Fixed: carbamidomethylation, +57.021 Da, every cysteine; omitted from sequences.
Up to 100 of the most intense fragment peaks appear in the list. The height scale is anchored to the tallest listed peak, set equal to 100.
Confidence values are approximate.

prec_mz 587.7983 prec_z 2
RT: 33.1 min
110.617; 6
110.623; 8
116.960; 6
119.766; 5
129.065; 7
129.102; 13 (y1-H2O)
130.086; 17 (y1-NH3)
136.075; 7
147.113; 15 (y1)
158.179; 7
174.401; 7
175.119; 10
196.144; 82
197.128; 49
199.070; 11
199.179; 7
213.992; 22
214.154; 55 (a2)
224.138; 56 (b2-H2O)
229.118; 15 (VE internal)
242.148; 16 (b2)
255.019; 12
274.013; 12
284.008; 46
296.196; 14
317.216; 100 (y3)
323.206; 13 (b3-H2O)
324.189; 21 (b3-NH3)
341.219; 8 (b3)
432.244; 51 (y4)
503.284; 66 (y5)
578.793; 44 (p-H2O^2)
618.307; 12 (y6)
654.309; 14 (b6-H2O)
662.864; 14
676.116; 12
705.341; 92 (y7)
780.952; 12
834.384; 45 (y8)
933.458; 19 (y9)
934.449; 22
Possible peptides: {"QLVESDAN[+0.9840]GLK": "high, 99%"}
Mods: deamidation on N8 | Chemical formula: C49H83N13O20 | Theoretical neutral mass: 1173.5877 Da | Precursor error: -4.8 ppm | Bonds covered: 8 of 10 | Protein match: Keratin, type I cytoskeletal 39 (KRT39, Q6A163) | Position in protein: 193-203 | Organism: Homo sapiens | Neutral mass: 1173.582 Da | Residues whose order the peaks leave open: Q1-L2, G9-L10

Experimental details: Organism of origin: Homo sapiens. Protease used: trypsin. Fragmentation mode: HCD.